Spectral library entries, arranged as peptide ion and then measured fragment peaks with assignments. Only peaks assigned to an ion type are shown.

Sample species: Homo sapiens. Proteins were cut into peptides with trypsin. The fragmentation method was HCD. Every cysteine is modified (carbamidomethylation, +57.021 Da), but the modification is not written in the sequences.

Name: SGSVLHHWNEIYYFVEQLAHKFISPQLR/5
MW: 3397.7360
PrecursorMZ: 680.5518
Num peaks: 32
110.072 9 Imm-H
120.081 70 Imm-F
136.076 62 Imm-Y
145.061 7 b2
209.104 8 internal AH
257.161 13 y4(2+)
266.162 9 internal HK
509.747 9 b9(2+)
513.316 47 y4
563.333 20 y9(2+)
574.269 68 b10(2+)
598.850 20 y10(2+)
600.349 49 y5
630.812 75 b11(2+)
655.394 22 y11(2+)
703.836 8 b12-NH3(2+)
710.419 12 y12-H2O(2+)
710.911 27 y12-NH3(2+)
712.342 100 b12(2+)
713.439 15 y6
719.424 24 y12(2+)
774.938 21 y13-H2O(2+)
783.943 69 y13(2+)
793.875 67 b13(2+)
833.478 47 y14(2+)
860.501 46 y7
867.410 31 b14(2+)
907.012 27 y15(2+)
988.588 30 y8
1070.079 8 y17(2+)
1125.657 11 y9
1260.618 9 b11
Chance of being right: 0.99